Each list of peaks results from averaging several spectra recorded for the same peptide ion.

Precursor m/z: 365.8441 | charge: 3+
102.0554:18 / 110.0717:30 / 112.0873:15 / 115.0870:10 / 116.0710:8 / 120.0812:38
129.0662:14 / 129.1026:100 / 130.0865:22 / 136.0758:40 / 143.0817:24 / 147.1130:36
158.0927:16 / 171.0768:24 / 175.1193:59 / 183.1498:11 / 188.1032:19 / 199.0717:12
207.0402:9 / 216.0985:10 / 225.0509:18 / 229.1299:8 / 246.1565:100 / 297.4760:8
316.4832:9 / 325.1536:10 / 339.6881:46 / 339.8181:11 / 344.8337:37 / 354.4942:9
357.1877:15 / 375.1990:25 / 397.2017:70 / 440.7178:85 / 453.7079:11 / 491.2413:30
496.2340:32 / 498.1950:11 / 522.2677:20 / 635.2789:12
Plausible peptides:
#1 NTSDRFEAR | very high
Mods: none
Elemental formula: C44H70N16O17
Matched intensity: 54%
Explained peaks: 246.1565 = y2; 440.7178 = y7^2+; 397.2017 = y6^2+; 175.1193 = y1; 339.6881 = y5^2+; 120.0812 = F immonium; 491.2413 = y8^2+; 375.1990 = y3; 522.2677 = y4; 188.1032 = y3^2+; 102.0554 = E immonium; 158.0927 = y1-17; 357.1877 = y3-18; 112.0873 = R-17 immonium; 199.0717 = b2-17; 216.0985 = b2; 229.1299 = y2-17

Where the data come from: Species sampled: Escherichia coli. Precursors were fragmented using HCD.